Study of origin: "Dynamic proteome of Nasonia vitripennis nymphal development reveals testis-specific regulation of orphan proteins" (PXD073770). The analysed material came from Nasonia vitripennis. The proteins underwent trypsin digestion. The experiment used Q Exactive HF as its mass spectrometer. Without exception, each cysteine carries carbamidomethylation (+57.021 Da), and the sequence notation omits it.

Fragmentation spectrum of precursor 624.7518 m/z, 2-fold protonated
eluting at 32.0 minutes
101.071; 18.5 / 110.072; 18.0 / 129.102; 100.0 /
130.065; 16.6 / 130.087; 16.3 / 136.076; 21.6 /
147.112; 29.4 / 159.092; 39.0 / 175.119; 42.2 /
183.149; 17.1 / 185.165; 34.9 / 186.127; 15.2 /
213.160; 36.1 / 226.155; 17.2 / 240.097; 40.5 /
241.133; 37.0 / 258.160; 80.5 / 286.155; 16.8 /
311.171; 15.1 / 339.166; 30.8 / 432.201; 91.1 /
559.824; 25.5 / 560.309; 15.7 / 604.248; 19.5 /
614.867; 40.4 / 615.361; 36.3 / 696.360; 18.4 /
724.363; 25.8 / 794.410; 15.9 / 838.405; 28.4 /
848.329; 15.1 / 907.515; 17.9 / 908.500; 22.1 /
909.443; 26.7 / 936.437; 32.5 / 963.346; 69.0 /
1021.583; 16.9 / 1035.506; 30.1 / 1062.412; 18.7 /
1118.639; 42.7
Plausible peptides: {"WVDDEGDPCR": "99%"}
Modified residues: only the fixed ones
Precursor mass error: +1.1 ppm
Residues whose order the peaks leave open: D4-E5, G6-D7, P8-C9
Fragment assignments: 159.092 -> immonium W; 175.119 -> y1; 258.160 -> a2; 286.155 -> b2; 432.201 -> y3; 604.248 -> y5; 848.329 -> y7; 963.346 -> y8; 1062.412 -> y9